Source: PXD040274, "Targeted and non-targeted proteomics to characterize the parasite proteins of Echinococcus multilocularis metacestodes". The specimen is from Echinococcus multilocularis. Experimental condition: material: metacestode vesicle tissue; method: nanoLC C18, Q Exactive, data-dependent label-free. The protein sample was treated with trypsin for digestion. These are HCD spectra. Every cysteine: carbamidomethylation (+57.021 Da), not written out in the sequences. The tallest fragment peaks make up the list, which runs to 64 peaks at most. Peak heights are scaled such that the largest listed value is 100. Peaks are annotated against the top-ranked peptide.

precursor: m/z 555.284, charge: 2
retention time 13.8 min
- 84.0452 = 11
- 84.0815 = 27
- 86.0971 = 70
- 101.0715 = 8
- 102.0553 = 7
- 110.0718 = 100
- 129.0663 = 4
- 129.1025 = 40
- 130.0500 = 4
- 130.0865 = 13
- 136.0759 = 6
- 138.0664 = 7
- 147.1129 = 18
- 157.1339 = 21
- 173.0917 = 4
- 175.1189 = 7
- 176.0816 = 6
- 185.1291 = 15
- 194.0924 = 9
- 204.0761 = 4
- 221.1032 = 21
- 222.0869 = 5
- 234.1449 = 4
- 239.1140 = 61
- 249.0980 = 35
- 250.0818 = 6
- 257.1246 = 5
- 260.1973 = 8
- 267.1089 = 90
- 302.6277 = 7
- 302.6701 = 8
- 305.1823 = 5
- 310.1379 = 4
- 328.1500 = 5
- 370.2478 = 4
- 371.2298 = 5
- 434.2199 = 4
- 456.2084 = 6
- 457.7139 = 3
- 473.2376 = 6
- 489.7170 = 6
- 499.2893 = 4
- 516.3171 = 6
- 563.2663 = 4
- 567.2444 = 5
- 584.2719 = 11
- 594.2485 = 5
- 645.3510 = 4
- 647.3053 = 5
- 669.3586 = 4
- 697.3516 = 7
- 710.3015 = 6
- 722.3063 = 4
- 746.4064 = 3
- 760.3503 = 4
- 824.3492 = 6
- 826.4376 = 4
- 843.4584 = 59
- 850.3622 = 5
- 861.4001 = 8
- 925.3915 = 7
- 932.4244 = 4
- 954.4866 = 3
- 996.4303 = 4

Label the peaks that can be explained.
147.1129 → y1
260.1973 → y2
516.3171 → y4
645.3510 → y5
746.4064 → y6
843.4584 → y7
267.1089 → b2
594.2485 → b5
722.3063 → b6
850.3622 → b7
129.1025 → y1-H2O
130.0865 → y1-NH3
370.2478 → y3-H2O
371.2298 → y3-NH3
499.2893 → y4-NH3
826.4376 → y7-NH3
954.4866 → y8-H2O
249.0980 → b2-H2O
239.1140 → a2
257.1246 → int QQ
310.1379 → int EPT-H2O
328.1500 → int EPT
456.2084 → int PTEQ
584.2719 → int PTEQQ
697.3516 → int PTEQQL
84.0452 → Imm-E-H2O
84.0815 → Imm-K-NH3
86.0971 → Imm-L/I
101.0715 → Imm-Q
102.0553 → Imm-E
110.0718 → Imm-H

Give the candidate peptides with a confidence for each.
HEPTEQQLK
ID confidence: 0.99
Other candidates: none close
Probable co-eluting peptide: IATNM[+15.9949]EEASK, 2+, precursor 555.26. Ions: b2 185.1291, y2 234.1449, y3 305.1823, y5 563.2663, y6 710.3015, y7 824.3492, y8 925.3915, y9 996.4303